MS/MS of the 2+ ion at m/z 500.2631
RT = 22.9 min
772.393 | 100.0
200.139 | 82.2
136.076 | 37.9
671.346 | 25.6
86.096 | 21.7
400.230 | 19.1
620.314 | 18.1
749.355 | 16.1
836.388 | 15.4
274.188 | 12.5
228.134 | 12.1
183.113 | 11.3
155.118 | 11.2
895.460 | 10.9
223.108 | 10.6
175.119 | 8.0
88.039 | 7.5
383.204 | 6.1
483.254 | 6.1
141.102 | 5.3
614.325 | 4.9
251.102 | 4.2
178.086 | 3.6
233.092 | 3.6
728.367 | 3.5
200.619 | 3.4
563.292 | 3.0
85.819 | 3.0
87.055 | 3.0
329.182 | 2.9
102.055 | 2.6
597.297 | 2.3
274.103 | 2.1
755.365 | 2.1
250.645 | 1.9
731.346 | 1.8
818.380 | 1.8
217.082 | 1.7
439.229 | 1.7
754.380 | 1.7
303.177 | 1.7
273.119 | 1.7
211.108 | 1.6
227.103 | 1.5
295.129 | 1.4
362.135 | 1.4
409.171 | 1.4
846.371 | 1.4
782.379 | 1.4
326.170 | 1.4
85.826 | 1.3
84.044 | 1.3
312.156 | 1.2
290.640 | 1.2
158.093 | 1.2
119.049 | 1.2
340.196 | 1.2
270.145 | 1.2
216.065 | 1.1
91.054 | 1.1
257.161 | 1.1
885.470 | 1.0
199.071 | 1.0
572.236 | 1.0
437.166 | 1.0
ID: NITGNPEVR
Conf.: 99%
PTMs: none | Molecular formula: C41H70N14O15 | Monoisotopic mass: 998.5145 Da | Precursor error: -2.9 ppm | Matched intensity: 57% | Bond coverage: 8 of 8 | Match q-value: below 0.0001 | Observed mass: 998.512 Da | Residues the ladder does not order: none
Ions assigned: 84.04 [immonium E-H2O], 86.10 [immonium L/I], 87.06 [a1], 102.06 [immonium E], 158.09 [y1-NH3], 175.12 [y1], 200.14 [a2], 211.11 [b2-NH3], 227.10 [int PE], 228.13 [b2], 250.65 [y4++], 257.16 [y2-NH3], 273.12 [int TGN], 274.19 [y2], 312.16 [b3-NH3], 326.17 [int PEV], 329.18 [b3], 483.25 [y4-NH3], 597.30 [b6], 614.33 [y5], 671.35 [y6], 754.38 [y7-H2O], 755.37 [y7-NH3], 772.39 [y7], 885.47 [y8]

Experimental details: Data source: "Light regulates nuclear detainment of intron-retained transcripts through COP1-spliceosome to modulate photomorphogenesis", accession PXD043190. The sample under study is from Arabidopsis thaliana. The sample: genotype: DCS2 overexpression (YFP tag); treatment: immunoprecipitation bait DCS2 (YFP tag). Proteins were proteolysed with trypsin. Tandem mass spectra were obtained on Orbitrap Fusion by means of HCD fragmentation.